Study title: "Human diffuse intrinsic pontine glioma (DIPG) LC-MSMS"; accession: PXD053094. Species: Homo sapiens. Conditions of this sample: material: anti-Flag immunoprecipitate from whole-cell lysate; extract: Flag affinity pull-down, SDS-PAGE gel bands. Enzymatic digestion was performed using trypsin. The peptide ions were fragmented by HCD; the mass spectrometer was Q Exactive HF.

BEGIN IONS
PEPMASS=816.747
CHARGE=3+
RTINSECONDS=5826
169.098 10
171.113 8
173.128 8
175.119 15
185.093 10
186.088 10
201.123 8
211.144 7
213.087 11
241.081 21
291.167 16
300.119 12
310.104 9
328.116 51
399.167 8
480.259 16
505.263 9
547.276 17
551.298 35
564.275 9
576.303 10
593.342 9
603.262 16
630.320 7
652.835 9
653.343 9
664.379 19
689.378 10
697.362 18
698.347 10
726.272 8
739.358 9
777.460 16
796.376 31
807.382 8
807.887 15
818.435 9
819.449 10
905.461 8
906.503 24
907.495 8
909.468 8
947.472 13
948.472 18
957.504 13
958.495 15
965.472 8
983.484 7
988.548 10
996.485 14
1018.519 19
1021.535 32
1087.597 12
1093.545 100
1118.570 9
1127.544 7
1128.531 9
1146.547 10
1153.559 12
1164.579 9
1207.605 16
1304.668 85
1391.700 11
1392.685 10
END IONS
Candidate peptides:
1) APPWVPAM(ox)GFTLAPSLGC(pam)FVGSR - 0.35
Measured neutral mass: 2447.219 Da
Matched peaks: {"169.098": "b2", "175.119": "y1", "480.259": "internal-PPWV", "547.276": "y10^2", "551.298": "b5", "739.358": "y6", "796.376": "y7", "909.468": "y8", "996.485": "y9", "1093.545": "y10", "1153.559": "b11-H2O", "1164.579": "y11"}